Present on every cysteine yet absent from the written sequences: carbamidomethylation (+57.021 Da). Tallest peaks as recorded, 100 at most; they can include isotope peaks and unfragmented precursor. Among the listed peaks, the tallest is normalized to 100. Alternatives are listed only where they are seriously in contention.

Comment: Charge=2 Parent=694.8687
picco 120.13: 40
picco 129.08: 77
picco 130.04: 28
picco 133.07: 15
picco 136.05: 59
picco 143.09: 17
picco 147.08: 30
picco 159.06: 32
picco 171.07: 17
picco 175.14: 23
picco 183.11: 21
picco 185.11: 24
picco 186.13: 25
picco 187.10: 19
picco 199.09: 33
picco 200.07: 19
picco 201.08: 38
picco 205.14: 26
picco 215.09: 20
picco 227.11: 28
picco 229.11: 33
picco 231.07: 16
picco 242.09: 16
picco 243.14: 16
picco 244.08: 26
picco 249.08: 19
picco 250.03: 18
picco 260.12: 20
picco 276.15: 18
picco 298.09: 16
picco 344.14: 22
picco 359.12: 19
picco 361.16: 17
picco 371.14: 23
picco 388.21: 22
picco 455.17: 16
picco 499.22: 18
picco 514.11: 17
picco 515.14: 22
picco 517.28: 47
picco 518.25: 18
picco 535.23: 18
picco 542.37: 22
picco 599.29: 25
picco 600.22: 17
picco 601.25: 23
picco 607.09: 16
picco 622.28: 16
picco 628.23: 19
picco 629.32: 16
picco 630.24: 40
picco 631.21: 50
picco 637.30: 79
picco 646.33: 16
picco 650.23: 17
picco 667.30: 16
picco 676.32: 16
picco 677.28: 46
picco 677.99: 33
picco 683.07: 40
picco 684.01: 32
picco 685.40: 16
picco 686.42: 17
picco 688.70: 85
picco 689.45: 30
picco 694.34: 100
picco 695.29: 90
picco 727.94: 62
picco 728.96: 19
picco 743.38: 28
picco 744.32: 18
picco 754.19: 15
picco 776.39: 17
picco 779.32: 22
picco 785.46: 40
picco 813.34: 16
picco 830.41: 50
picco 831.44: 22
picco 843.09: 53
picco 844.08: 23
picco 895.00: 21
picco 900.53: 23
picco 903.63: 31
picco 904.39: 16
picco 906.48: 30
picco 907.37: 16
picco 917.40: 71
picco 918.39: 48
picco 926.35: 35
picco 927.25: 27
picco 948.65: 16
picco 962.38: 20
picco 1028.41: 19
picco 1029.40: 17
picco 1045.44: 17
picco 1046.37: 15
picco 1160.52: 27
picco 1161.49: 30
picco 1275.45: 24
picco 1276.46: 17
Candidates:
#1 IDDQSSLIEQLK (99%)
Monoisotopic mass: 1387.7195 Da
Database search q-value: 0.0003
Precursor neutral mass: 1387.723 Da
Order not fixed by the main ion series: none
Fragment matches: y1-H2O at 129.08, y1 at 147.08, a2 at 201.08, b2 at 229.11, y2-H2O at 242.09, y2-NH3 at 243.14, y2 at 260.12, b3 at 344.14, y3-NH3 at 371.14, y3 at 388.21, b4-NH3 at 455.17, y4-H2O at 499.22, y4 at 517.28, y4 iso1 at 518.25, b6-H2O at 628.23, y5 at 630.24, b6 at 646.33, y6 at 743.38, y6 iso1 at 744.32, y7 at 830.41, y7 iso1 at 831.44, y8 at 917.40, y8 iso1 at 918.39, y9 at 1045.44, y10 at 1160.52, y11 at 1275.45, y11 iso1 at 1276.46

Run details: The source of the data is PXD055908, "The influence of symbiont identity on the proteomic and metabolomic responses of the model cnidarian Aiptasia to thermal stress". The sample derives from Exaiptasia diaphana. Experimental condition: material: host tissue fraction (symbionts removed). Proteolytic enzyme: trypsin. Acquisition: HCD on Orbitrap Fusion Lumos. Fragment m/z values are accurate only to about 0.5.